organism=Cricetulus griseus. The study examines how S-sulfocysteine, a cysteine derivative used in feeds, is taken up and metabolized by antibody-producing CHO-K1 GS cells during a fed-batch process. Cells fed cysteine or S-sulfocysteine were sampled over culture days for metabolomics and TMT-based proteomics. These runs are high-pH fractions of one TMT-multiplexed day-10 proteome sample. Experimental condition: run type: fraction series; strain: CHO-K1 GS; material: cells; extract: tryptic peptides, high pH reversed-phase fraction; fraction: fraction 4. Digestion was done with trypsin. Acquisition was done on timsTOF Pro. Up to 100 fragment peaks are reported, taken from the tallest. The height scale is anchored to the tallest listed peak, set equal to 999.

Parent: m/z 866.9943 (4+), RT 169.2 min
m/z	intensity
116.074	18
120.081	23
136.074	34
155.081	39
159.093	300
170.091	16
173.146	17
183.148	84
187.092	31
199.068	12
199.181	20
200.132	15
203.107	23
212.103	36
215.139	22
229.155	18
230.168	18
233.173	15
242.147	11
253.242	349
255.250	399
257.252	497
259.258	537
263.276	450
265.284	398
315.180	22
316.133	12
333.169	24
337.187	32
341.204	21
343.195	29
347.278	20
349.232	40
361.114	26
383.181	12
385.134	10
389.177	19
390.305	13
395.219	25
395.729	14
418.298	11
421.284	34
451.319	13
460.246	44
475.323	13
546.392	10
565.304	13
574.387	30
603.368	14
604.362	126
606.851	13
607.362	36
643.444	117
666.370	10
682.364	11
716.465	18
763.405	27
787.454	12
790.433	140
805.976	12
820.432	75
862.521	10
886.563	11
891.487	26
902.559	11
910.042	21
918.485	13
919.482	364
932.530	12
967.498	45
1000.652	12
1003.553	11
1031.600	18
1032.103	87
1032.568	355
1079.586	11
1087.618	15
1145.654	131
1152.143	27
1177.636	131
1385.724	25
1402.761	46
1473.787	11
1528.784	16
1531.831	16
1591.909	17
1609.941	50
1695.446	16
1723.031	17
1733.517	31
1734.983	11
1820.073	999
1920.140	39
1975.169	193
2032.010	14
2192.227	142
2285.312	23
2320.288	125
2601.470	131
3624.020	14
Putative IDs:
1. [TMTpro]-IGEWELIQESGVPLK[TMTpro]PLFGPGYTGIR (99%)
Monoisotopic mass: 3463.9365 Da
Matched intensity: 47%
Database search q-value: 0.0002
Protein: Ubiquitin carboxyl-terminal hydrolase (Usp5, A0A8C2QCW6)
Position in protein: 304-329
Residues the ladder does not order: S10-V12, P16-L17, P20-R26
Peak labels: 763.405 = y_7, 820.432 = y_8, 967.498 = y_9, 1177.636 = y_11, 1609.941 = y_12, 1723.031 = y_13, 1820.073 = y_14, 607.362 = y_14+++, 1032.103 = y_17++, 2192.227 = y_18, 2320.288 = y_19, 418.298 = b_1, 475.323 = b_2, 604.362 = b_3, 790.433 = b_4, 919.482 = b_5, 1032.568 = b_6, 1145.654 = b_7, 1402.761 = b_9, 1591.909 = y_12-H2O, 1087.618 = y_18-H2O++, 1152.143 = y_19-NH3++, 1385.724 = b_9-NH3, 1528.784 = b_11-H2O, 390.305 = a_1, 891.487 = a_5, 155.081 = int(GP), 212.103 = int(GPG), 546.392 = int(LK[TMTpro]), 643.444 = int(PLK[TMTpro]), 1000.652 = int(PLK[TMTpro]PLF), 120.081 = immonium F, 136.074 = immonium Y, 159.093 = immonium W